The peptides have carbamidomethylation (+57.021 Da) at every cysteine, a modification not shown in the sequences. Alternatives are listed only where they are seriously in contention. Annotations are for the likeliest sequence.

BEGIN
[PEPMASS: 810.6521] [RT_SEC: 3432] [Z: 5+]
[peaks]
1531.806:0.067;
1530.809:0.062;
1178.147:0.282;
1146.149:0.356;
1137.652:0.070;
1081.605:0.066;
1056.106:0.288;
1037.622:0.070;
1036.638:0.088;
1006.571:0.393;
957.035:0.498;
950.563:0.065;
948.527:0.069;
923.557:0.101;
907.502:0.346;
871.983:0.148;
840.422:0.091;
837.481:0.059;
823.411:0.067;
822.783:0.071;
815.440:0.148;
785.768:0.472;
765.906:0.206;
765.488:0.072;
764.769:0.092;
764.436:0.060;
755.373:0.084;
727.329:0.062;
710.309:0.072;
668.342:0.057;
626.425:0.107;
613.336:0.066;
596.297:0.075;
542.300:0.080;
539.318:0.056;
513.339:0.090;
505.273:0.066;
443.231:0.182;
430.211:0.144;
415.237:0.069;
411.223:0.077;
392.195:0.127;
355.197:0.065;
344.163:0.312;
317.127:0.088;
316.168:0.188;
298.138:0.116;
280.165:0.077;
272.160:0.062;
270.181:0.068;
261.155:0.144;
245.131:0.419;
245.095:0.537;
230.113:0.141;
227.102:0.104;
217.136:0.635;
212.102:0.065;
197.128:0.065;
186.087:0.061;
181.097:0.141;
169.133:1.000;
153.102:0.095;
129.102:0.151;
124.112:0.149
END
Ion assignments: 261.155 is y(2); 392.195 is y(3); 668.342 is y(5); 755.373 is y(6); 1530.809 is y(13); 765.906 is y(13) 2+; 815.440 is y(14) 2+; 871.983 is y(15) 2+; 907.502 is y(16) 2+; 957.035 is y(17) 2+; 1006.571 is y(18) 2+; 1056.106 is y(19) 2+; 1178.147 is y(21) 2+; 785.768 is y(21) 3+; 245.131 is b(2); 316.168 is b(3); 430.211 is b(4); 840.422 is b(8); 1081.605 is b(10); 129.102 is y(1)-H2O; 948.527 is y(17)-NH3 2+; 1146.149 is y(21)-CH4SO 2+; 710.309 is b(7)-NH3; 217.136 is a(2); 186.087 is int. AN; 212.102 is int. NP; 227.102 is int. PE; 230.113 is int. TQ; 245.095 is int. PM(+15.99); 270.181 is int. VVA; 272.160 is int. LSA; 298.138 is int. PEA; 317.127 is int. MAN; 344.163 is int. PM(+15.99)V; 411.223 is int. PEAL; 443.231 is int. PM(+15.99)VV; 539.318 is int. PEALK; 542.300 is int. PM(+15.99)VVV; 613.336 is int. PM(+15.99)VVVA; 1531.806 is y(13) isotope
Best candidate: LMANPEALKILSAITQPM(+15.99)VVVAIVGLYRTGKSYLMNK
Reliability: 99%
Modifications: oxidation on M18 | Precursor error: -1.2 ppm | Protein: Guanylate-binding protein 1 (GBP1, P32455) | Protein's organism: Homo sapiens | Precursor neutral mass: 4048.224 Da

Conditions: Species: Homo sapiens. Enzyme used for proteolysis: trypsin. Fragmentation | HCD.